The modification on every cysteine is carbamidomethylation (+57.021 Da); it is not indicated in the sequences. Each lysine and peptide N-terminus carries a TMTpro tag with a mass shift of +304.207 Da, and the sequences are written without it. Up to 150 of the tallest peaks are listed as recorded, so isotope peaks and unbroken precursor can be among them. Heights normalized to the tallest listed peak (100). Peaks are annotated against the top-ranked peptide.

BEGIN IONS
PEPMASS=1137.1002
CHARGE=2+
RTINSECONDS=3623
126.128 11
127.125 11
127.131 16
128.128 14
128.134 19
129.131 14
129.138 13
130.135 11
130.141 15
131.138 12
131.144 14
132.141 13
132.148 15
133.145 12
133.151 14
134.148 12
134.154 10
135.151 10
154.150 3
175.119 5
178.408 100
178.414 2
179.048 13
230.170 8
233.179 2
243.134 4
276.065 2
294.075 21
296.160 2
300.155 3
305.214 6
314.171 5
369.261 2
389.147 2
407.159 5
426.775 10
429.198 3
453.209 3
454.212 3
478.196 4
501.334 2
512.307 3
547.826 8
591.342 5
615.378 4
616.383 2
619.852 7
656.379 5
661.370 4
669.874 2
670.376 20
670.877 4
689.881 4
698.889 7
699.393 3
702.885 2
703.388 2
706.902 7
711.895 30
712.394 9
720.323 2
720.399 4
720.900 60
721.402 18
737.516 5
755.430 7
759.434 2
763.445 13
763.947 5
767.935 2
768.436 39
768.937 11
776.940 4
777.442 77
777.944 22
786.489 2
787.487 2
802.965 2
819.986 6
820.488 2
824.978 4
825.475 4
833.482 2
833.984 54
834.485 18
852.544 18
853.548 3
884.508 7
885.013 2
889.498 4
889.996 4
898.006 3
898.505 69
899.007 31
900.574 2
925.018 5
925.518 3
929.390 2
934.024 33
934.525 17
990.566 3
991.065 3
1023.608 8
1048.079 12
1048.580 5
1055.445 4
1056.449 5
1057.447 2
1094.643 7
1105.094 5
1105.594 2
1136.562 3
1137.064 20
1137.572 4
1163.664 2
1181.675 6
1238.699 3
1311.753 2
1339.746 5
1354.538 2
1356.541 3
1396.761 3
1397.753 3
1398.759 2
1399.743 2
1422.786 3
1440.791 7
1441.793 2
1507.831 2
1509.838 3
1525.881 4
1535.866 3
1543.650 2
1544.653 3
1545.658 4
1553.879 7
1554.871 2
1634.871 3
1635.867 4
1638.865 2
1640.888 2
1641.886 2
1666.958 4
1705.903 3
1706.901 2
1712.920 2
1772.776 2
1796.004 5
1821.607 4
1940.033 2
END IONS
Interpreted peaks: reporter 126.128, reporter 127.125, reporter 127.131, reporter 128.128, reporter 128.134, reporter 129.131, reporter 129.138, reporter 130.135, reporter 130.141, reporter 131.138, reporter 131.144, reporter 132.141, reporter 132.148, reporter 133.145, reporter 133.151, reporter 134.148, reporter 134.154, reporter 135.151, y1+ 179.048, internal-LE 243.134, y2-H2O+ 276.065, y2+ 294.075, internal-LEA-H2O 296.160, internal-ALD 300.155, tag ion 305.214, internal-LEA 314.171, y3-H2O+ 389.147, y3+ 407.159, internal-EALD 429.198, y4+ 478.196, b8-H2O++ 661.370, b8++ 670.376, b8++ iso1 670.877, b9-H2O++ 711.895, b9-H2O++ iso1 712.394, y6+ 720.323, b9++ 720.900, b9++ iso1 721.402, b1+ 737.516, b10-H2O++ 768.436, b10-H2O++ iso1 768.937, b10++ 777.442, b10++ iso1 777.944, b11-H2O++ 824.978, b11-H2O++ iso1 825.475, b11++ 833.984, b11++ iso1 834.485, b2+ 852.544, b2+ iso1 853.548, b12-H2O++ 889.498, b12-H2O++ iso1 889.996, b12++ 898.505, b12++ iso1 899.007, b13-H2O++ 925.018, b13-H2O++ iso1 925.518, b13++ 934.024, b13++ iso1 934.525, b14++ 990.566, b14++ iso1 991.065, b4+ 1023.608, b15++ 1048.079, b15++ iso1 1048.580, b5+ 1094.643, b6-H2O+ 1163.664, b6+ 1181.675, b7+ 1238.699, a8+ 1311.753, b8+ 1339.746, b9-H2O+ 1422.786, b9+ 1440.791, b9+ iso1 1441.793, a10+ 1525.881, b10-H2O+ 1535.866, b10+ 1553.879, b10+ iso1 1554.871, b11+ 1666.958, b12+ 1796.004
Candidate peptides:
1. KDGNASGTTLLEALDC (near certain)
Formula: C83[13C]14H163N21[15N]4O34S; Error: -0.3 ppm; Matched intensity: 72%; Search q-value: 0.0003; Precursor neutral mass: 2272.186 Da; Specificity: one end was not made by the enzyme; Order taken from the database: G3-N4

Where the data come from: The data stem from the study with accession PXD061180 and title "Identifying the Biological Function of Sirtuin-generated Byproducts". The sample comes from Homo sapiens. Proteolysis: trypsin. Precursors were fragmented using HCD; instrument: Orbitrap Fusion Lumos.